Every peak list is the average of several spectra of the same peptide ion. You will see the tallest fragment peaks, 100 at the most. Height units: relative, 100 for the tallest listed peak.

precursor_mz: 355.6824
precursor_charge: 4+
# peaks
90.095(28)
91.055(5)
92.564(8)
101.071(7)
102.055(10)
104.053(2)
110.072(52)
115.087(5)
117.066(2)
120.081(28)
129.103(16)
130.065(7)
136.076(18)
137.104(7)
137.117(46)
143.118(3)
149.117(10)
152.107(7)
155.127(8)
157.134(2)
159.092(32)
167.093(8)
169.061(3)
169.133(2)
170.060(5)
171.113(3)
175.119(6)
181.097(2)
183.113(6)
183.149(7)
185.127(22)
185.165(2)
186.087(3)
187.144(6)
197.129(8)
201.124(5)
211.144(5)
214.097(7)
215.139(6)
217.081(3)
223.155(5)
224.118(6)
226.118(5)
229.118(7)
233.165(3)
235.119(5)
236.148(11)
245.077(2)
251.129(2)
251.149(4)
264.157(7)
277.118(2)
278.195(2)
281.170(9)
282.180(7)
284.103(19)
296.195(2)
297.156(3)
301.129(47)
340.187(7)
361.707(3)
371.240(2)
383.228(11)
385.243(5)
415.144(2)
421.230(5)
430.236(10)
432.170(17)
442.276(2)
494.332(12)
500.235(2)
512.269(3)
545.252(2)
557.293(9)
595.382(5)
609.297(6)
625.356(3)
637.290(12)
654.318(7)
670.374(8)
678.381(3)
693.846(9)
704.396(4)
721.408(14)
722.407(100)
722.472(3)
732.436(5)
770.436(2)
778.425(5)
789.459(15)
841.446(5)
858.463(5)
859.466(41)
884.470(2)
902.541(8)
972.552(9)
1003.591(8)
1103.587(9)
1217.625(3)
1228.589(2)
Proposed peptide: WNM(ox)LHPLETPR(+10) (0.90); WNMLH(ox)PLETPR(+10) (0.10)
PTMs: oxidation on M3 and a heavy SILAC label on R11
Molecular formula: C57[13C]6H96N14[15N]4O17S
Intensity explained: 45%
From protein: Pyruvate dehydrogenase E1 component (aceE, P0AFG8)
Species: Escherichia coli
Interpreted peaks under the best match: immonium E (102.055), immonium M (104.053), immonium H (110.072), immonium W (159.092), y3-H2O++ (183.113), internal-PL-CO (183.149), y1 (185.127), internal-PL (211.144), internal-LH-CO (223.155), internal-HP (235.119), internal-LH (251.149), y2 (282.180), b2-NH3 (284.103), b2 (301.129), internal-PLE (340.187), y6++ (361.707), y3 (383.228), y7-H2O++ (421.230), y7++ (430.236), y4 (512.269), b10-H2O++ (609.297), y5 (625.356), y6-H2O (704.396), y6 (722.407), y7 (859.466), y8 (972.552)

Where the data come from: Organism(s): Escherichia coli. How were the ions fragmented? By HCD.